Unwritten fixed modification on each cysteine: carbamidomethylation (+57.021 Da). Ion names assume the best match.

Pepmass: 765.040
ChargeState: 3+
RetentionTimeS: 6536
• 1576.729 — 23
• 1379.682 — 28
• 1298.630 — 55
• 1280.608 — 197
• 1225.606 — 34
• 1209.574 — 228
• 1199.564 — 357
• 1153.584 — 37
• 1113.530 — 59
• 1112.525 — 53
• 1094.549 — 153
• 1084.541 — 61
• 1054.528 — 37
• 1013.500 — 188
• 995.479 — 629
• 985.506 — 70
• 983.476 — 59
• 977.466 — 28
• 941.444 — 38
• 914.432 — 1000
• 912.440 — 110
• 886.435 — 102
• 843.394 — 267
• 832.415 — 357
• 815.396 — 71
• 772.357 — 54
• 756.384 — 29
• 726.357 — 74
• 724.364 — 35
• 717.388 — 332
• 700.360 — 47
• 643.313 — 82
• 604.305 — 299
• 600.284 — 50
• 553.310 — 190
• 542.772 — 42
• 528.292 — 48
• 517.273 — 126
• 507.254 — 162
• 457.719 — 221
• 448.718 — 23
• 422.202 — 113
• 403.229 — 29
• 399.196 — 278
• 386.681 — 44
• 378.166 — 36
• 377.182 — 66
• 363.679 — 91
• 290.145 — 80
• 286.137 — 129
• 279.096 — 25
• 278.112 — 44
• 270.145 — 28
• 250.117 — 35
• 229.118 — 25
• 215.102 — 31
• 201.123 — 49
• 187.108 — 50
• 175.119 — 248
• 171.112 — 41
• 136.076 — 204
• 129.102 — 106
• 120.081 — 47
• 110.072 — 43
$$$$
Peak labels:
175.119  y1+
290.145  y2+
403.229  y3+
517.273  y4+
604.305  y5+
717.388  y6+
832.415  y7+
995.479  y8+
1094.549  y9+
1209.574  y10+
1280.608  y11+
1379.682  y12+
528.292  b6+
643.313  b7+
772.357  b8+
386.681  b8++
843.394  b9+
422.202  b9++
914.432  b10+
457.719  b10++
1013.500  b11+
507.254  b11++
1084.541  b12+
542.772  b12++
1199.564  b13+
600.284  b13++
1298.630  b14+
1576.729  b16+
700.360  y6-NH3+
815.396  y7-NH3+
977.466  y8-H2O+
378.166  b8-NH3++
448.718  b10-H2O++
886.435  a10+
985.506  a11+
171.112  internal AV
187.108  internal VD-CO
201.123  internal IS
215.102  internal VD
229.118  internal DI
279.096  internal YD
286.137  internal VAD
136.076  immonium Y
Matches:
* RGTGGVDT(fo)AAVADVYDISNIDR (prob. 90%)
Elemental formula: C95H153N29O37 | Calculated monoisotopic mass: 2292.0982 Da | Backbone bonds with an ion: 16 of 21 | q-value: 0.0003 | Protein: Creatine kinase S-type, mitochondrial (Ckmt2, Q6P8J7) | Position in protein: 354-375

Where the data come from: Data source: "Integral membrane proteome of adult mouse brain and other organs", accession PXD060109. The origin of the sample is Mus musculus. Conditions of this sample: genotype: wild type; material: heart; extract: integral membrane fraction (carbonate-extracted); time: adult. Protease for the digest: trypsin.